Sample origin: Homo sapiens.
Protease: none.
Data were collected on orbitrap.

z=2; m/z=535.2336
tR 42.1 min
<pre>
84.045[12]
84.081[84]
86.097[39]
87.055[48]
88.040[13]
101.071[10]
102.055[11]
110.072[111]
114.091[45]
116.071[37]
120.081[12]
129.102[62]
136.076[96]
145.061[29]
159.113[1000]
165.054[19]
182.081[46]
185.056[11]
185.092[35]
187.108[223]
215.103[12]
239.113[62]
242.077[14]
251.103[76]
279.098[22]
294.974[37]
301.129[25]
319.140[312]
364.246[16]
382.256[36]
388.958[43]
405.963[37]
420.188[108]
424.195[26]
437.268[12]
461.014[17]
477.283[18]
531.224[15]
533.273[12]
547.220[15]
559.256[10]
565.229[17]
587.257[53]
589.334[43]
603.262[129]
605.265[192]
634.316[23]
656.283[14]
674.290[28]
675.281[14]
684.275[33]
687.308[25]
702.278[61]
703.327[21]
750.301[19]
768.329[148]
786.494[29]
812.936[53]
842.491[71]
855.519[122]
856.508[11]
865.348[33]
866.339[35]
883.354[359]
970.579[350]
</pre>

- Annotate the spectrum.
  Imm-Q-NH3 at 84.045 | Imm-D at 88.040 | Imm-Q at 101.071 | Imm-H at 110.072 | Imm-Y at 136.076 | a2 at 159.113 | y1 at 182.081 | b2 at 187.108 | internal VD at 215.103 | internal TH at 239.113 | internal DY-CO at 251.103 | internal DY at 279.098 | y2-H2O at 301.129 | y2 at 319.140 | y3 at 420.188 | internal GQTH at 424.195 | y4-NH3 at 531.224 | y5-H2O at 587.257 | y5 at 605.265 | y6 at 768.329 | y7-H2O at 865.348 | y7 at 883.354

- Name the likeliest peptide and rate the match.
  SVDYGQTHY
Reliability: near certain
Alternative assignments: none found

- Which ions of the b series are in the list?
  b2.

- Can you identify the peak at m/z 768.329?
  The signal at m/z 768.329 is annotated y6: the last 6 residues (YGQTHY), charge 1+.

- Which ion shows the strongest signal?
  m/z 159.113, ion a2, the first 2 residues (SV), charge 1+, minus CO.